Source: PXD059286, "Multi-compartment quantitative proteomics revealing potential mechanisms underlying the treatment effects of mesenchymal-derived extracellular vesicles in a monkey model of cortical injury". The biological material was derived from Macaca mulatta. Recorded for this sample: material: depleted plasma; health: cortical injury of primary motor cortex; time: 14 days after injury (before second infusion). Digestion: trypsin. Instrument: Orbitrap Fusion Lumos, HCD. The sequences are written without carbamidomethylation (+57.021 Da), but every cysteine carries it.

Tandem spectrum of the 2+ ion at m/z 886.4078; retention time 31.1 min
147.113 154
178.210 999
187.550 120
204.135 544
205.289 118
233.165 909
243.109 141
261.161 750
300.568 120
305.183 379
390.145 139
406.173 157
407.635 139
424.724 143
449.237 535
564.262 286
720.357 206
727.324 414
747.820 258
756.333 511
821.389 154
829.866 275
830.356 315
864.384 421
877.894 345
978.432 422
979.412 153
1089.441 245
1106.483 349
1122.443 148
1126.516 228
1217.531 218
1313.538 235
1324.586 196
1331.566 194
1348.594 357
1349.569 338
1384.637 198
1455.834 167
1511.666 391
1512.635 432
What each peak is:
- y1 +K, 147.113
- y2 +G, 204.135
- y3 +T, 305.183
- y5 +GS, 449.237
- y6 +D, 564.262
- y7 +Y, 727.324
- y8 +H, 864.384
- y9 +N, 978.432
- y10 +Q, 1106.483
- y12 +NQ, 1348.594
- y13 +Y, 1511.666
- y13^2+, 756.333
- y14^2+ +F, 829.866
- b2 +IF, 261.161
- y11-NH3, 1217.531
- y12-NH3, 1331.566
- y13-NH3^2+, 747.820
- a2, 233.165
- precursor-NH3^2+, 877.894
- internal NQ, 243.109
- internal YNQ, 406.173
Candidate sequences:
#1 IFYNQQNHYDGSTGK (0.99)
Modifications: none; Theoretical neutral mass: 1770.7962 Da; Precursor error: +2.8 ppm; Share of listed intensity explained: 63%; Backbone bonds with an ion: 12 of 14; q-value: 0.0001; Observed mass: 1770.801 Da